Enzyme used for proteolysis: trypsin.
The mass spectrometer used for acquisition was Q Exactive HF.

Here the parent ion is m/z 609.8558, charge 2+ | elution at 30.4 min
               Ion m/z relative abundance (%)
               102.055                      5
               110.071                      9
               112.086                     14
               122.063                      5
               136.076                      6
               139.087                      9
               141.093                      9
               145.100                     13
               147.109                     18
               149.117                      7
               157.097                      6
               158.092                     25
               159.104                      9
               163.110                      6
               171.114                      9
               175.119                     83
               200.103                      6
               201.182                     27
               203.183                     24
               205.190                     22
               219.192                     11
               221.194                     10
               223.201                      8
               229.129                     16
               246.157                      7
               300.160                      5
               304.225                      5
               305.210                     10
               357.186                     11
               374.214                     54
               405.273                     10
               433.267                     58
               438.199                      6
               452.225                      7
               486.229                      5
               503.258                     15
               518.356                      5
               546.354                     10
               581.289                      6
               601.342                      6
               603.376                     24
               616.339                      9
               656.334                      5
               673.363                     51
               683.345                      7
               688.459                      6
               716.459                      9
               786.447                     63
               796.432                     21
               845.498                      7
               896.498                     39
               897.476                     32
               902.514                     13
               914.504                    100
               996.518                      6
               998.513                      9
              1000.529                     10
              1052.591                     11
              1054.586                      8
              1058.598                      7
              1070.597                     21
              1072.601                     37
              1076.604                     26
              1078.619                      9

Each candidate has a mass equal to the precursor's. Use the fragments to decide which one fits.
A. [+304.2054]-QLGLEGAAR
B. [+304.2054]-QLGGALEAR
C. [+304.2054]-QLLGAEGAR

A. Matches among the b and y ions: 13 for A, 8 for B and 8 for C.

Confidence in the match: very high, 99%
Peak annotations: 102.055 = imm. E, 112.086 = imm. R-NH3, 158.092 = y(1)-NH3, 171.114 = int. LG, 175.119 = y(1), 200.103 = int. GAA, 229.129 = y(2)-NH3, 246.157 = y(2), 300.160 = y(6)-NH3^2, 305.210 = whole tag, 357.186 = y(4)-NH3, 374.214 = y(4), 405.273 = a(1), 433.267 = b(1), 486.229 = y(5)-NH3, 503.258 = y(5), 518.356 = a(2), 546.354 = b(2), 601.342 = precursor-NH3^2, 603.376 = b(3), 616.339 = y(6), 656.334 = y(7)-NH3, 673.363 = y(7), 716.459 = b(4), 786.447 = y(8), 845.498 = b(5), 902.514 = b(6)